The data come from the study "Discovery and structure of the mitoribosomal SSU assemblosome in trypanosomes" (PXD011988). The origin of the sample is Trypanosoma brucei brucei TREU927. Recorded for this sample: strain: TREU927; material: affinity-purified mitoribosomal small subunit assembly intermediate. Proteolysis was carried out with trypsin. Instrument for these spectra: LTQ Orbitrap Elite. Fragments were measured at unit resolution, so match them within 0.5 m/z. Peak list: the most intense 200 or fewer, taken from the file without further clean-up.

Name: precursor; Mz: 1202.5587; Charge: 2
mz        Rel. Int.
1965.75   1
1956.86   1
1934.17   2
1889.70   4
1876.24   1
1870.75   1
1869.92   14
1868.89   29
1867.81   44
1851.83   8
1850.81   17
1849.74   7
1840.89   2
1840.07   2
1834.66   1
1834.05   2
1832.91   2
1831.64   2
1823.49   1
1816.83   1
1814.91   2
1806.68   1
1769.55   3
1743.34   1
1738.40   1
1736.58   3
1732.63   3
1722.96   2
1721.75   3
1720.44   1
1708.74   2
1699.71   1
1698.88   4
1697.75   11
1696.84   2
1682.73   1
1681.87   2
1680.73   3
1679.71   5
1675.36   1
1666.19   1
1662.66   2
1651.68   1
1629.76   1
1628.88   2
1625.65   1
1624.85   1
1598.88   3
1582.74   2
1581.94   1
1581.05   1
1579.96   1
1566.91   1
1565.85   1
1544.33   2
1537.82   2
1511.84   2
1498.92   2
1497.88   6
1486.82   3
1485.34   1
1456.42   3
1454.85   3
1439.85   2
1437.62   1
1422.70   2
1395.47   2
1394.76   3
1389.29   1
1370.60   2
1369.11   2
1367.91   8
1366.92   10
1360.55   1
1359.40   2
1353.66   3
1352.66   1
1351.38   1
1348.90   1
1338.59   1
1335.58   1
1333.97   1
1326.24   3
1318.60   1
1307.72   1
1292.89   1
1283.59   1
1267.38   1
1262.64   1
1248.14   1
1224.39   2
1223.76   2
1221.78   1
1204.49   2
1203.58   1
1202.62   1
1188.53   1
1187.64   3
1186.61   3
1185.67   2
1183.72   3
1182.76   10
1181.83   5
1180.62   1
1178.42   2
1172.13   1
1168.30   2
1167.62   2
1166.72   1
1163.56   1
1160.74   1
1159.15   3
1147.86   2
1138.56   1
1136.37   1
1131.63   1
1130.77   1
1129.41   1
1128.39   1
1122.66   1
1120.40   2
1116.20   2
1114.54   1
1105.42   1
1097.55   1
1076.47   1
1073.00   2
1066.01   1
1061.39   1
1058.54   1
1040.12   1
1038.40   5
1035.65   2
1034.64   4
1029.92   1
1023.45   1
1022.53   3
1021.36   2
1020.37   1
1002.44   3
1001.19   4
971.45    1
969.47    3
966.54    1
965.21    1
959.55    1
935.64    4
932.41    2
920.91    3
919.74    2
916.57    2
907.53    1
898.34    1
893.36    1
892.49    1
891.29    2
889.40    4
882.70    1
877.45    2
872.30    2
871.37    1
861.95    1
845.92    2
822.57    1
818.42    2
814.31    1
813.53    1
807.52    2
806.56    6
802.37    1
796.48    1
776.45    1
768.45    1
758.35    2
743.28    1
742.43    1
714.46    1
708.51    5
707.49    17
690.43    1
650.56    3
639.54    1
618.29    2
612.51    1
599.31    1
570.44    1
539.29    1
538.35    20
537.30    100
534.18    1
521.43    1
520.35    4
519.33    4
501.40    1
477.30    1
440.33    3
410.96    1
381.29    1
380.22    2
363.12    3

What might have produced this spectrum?
EMASDNQMMGQFDLVGIPPAPR
ID confidence: 0.99
Could also be: n/a

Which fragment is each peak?
537.30  y5
1867.81  b17
1868.89  b17 isotope
538.35  y5 isotope
707.49  y7
1850.81  b17-NH3
1697.75  b15
1366.92  y13
1851.83  b17-NH3 isotope
1367.91  y13 isotope
1497.88  y14
806.56  y8
1679.71  b15-H2O
1181.83  y11
708.51  y7 isotope
1038.40  b9
520.35  y5-NH3
1698.88  b15 isotope
889.40  b8-H2O
519.33  y5-H2O
1034.64  y10
1353.66  b12-NH3
440.33  y4
650.56  y6
758.35  b7-H2O
1628.88  y15
1370.60  b12
919.74  y9
807.52  y8 isotope
1035.65  y10 isotope
1498.92  y14 isotope
521.43  y5-NH3 isotope
1629.76  y15 isotope